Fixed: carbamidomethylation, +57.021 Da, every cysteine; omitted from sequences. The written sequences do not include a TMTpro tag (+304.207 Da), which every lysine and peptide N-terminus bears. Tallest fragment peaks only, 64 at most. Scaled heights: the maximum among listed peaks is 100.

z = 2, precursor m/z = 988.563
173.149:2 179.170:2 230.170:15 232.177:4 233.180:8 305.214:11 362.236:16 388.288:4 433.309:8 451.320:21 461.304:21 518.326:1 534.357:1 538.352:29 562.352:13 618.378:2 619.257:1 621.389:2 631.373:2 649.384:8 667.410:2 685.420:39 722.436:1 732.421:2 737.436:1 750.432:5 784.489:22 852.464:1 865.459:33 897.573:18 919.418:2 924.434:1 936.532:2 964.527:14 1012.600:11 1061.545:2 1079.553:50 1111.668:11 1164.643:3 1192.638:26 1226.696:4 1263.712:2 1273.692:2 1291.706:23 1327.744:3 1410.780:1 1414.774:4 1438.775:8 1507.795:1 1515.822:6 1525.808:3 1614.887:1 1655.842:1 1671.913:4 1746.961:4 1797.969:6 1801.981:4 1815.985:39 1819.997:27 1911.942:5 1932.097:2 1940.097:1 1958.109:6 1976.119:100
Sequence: GVTSTDVDIVFSK (near certain)
Mods: only the fixed ones | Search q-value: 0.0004
Assigned peaks:
173.149 2 ?
179.170 2 ?
230.170 15 ?
232.177 4 ?
233.180 8 ?
305.214 11 intact tag
362.236 16 b1
388.288 4 ?
433.309 8 a2
451.320 21 y1
461.304 21 b2
518.326 1 ?
534.357 1 a3
538.352 29 y2
562.352 13 b3
618.378 2 ?
619.257 1 ?
621.389 2 a4
631.373 2 b4-H2O
649.384 8 b4
667.410 2 y3-H2O
685.420 39 y3
722.436 1 a5
732.421 2 b5-H2O
737.436 1 ?
750.432 5 b5
784.489 22 y4
852.464 1 ?
865.459 33 b6
897.573 18 y5
919.418 2 ?
924.434 1 ?
936.532 2 a7
964.527 14 b7
1012.600 11 y6
1061.545 2 b8-H2O
1079.553 50 b8
1111.668 11 y7
1164.643 3 a9
1192.638 26 b9
1226.696 4 y8
1263.712 2 a10
1273.692 2 b10-H2O
1291.706 23 b10
1327.744 3 y9
1410.780 1 a11
1414.774 4 y10
1438.775 8 b11
1507.795 1 b12-H2O
1515.822 6 y11
1525.808 3 b12
1614.887 1 y12
1655.842 1 ?
1671.913 4 ?
1746.961 4 ?
1797.969 6 ?
1801.981 4 ?
1815.985 39 ?
1819.997 27 ?
1911.942 5 ?
1932.097 2 ?
1940.097 1 ?
1958.109 6 ?
1976.119 100 p

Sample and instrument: Sample species: Python bivittatus. The sample: material: heart ventricle tissue; mixed: pooled feeding timepoints (TMT multiplex). Cleaved with trypsin. The instrument used was Q Exactive HF-X. These are deconvoluted peaks, so an ion of higher charge, the precursor included, can appear at its 1+ m/z.